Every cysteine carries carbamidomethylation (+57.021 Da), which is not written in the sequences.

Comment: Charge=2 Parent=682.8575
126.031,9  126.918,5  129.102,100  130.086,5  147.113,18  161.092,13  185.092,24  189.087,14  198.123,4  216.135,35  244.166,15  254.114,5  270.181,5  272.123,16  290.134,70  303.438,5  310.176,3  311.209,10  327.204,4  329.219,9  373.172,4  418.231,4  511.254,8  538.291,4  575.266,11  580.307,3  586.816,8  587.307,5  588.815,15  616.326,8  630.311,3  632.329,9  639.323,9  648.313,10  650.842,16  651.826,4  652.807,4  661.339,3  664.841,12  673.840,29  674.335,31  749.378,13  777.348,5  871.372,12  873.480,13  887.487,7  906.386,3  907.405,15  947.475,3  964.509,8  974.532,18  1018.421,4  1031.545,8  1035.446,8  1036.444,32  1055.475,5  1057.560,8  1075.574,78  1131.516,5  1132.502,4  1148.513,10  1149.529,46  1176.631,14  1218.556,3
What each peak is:
a2	161.092
int(PS)	185.092
b2	189.087
b3-18	272.123
b3	290.134
int(PTK)	327.204
b4-18	373.172
y4	418.231
b10^2+	538.291
b6-18	575.266
y11-17^2+	580.307
b11^2+	586.816
y11^2+	588.815
y6	616.326
y12^2+	632.329
prec-17^2+	674.335
b7	749.378
y8	873.480
b9	947.475
y9	974.532
b10-18	1057.560
b10	1075.574
y11	1176.631
Possible peptides:
- TSTTTTRPTKPSS	99%
Modifications: none; Chemical formula: C55H97N17O23; Calculated mass: 1363.6943 Da; Backbone bonds with an ion: 9 of 12; Cleavage: one end was not made by the enzyme

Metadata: The enzyme used for digestion was trypsin. Fragmentation by HCD.